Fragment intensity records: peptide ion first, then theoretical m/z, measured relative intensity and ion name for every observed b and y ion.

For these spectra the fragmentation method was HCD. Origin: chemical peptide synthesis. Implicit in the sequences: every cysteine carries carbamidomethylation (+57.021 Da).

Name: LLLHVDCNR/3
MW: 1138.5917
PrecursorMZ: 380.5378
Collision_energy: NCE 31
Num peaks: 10
175.119 19 y1+
225.100 4 y3++
227.175 10 b2+
400.677 100 y6++
449.193 19 y3+
457.219 24 y7++
513.761 17 y8++
564.219 44 y4+
663.288 68 y5+
800.347 24 y6+

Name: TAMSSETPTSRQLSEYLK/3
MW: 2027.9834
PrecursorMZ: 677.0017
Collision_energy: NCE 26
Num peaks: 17
147.113 3 y1+
173.092 33 b2+
260.197 3 y2+
304.133 6 b3+
391.165 4 b4+
423.260 2 y3+
639.335 3 y5+
661.359 15 y11++
711.883 17 y12++
776.404 15 y13++
819.920 43 y14++
863.436 100 y15++
885.404 1 b16++
928.957 99 y16++
941.946 1 b17++
964.475 7 y17++
1321.711 1 y11+

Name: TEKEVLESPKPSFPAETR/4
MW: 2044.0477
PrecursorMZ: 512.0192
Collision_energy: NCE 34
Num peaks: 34
175.119 11 y1+
231.098 9 b2+
276.167 44 y2+
287.153 100 y5++
350.697 1 b6++
359.193 5 b3+
360.687 1 y6++
405.209 41 y3+
406.216 8 y11+++
452.730 4 y8++
458.735 1 b8++
476.246 88 y4+
488.235 20 b4+
507.261 1 b9++
516.777 3 y9++
565.304 3 y10++
573.299 97 y5+
587.304 24 b5+
608.820 5 y11++
619.835 1 b11++
663.351 10 b12++
673.341 4 y12++
700.388 13 b6+
720.367 2 y6+
729.883 1 y13++
736.885 6 b13++
807.400 3 y7+
829.430 11 b7+
843.938 1 y15++
904.452 22 y8+
916.462 8 b8+
1013.515 2 b9+
1032.547 2 y9+
1141.610 1 b10+

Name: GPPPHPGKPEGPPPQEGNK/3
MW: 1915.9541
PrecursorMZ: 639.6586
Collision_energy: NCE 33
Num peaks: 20
147.113 7 y1+
155.081 55 b2+
252.134 13 b3+
433.722 11 y8++
486.246 15 b5+
497.759 8 b10++
526.270 7 b11++
575.278 13 y5+
575.280 13 y11++
672.331 11 y6+
716.365 47 y14++
768.415 6 b8+
769.384 21 y7+
784.894 18 y15++
833.421 47 y16++
866.437 15 y8+
881.947 100 y17++
923.458 16 y9+
1149.553 9 y11+
1431.723 9 y14+

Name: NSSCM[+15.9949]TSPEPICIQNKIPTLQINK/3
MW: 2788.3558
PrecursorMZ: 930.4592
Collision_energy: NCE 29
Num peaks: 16
147.113 7 y1+
202.082 34 b2+
261.156 31 y2+
289.114 6 b3+
374.240 12 y3+
502.298 21 y4+
784.260 7 b7+
813.483 100 y7+
890.511 36 y15++
926.567 11 y8+
1003.559 68 y17++
1047.075 23 y18++
1097.599 20 y19++
1168.705 9 y10+
1171.116 10 y20++
1296.763 9 y11+